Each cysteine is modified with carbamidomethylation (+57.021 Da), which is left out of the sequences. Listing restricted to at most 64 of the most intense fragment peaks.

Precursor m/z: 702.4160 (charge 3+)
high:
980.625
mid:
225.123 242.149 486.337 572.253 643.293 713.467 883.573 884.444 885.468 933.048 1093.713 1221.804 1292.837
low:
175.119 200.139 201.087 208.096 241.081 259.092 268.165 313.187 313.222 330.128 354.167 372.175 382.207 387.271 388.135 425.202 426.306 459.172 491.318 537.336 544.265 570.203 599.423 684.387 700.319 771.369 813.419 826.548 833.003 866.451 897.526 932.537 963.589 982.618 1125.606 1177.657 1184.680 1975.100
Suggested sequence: LQAEEELAKIPGLNLVIVR - 99%
Modifications: none | Chemical formula: C95H165N25O28 | Calculated mass: 2104.2256 Da | Cleavages seen: 14 of 18 | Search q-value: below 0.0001 | Protein: NAD-dependent epimerase/dehydratase domain-containing protein (SMACR_05176, A0A8S8ZSL4) | Residues: 157-175 | Species: Sordaria macrospora | Neutral mass: 2104.226 Da | Order taken from the database: L1-Q2, I17-V18
Fragment annotation:
175.119  y1
387.271  y3
486.337  y4
599.423  y5
713.467  y6
826.548  y7
883.573  y8
980.625  y9
1093.713  y10
1221.804  y11
1292.837  y12
932.537  y17 2+
242.149  b2
313.187  b3
700.319  b6
884.444  b8
1125.606  b10
963.589  y9-NH3
1975.100  y18-NH3
225.123  b2-NH3
425.202  b4-NH3
200.139  internal AK
201.087  internal AE
241.081  internal EE-H2O
259.092  internal EE
268.165  internal IPG
313.222  internal LAK
330.128  internal AEE
354.167  internal EEL-H2O
372.175  internal EEL
382.207  internal PGLN
388.135  internal EEE
426.306  internal LAKI
459.172  internal AEEE

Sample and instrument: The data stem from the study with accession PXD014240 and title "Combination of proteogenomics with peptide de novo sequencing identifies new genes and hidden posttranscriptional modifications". Organism(s): Sordaria macrospora. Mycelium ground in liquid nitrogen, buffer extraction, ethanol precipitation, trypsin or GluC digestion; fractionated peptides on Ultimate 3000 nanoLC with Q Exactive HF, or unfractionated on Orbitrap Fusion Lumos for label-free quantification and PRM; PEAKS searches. Experimental condition: strain: R19027 (wild type); genotype: wild type; genome: PRJNA391581; material: mycelium; time: 7 days; medium: BMM liquid medium; method: trypsin digestion, pH 8. Cleavage enzyme: trypsin.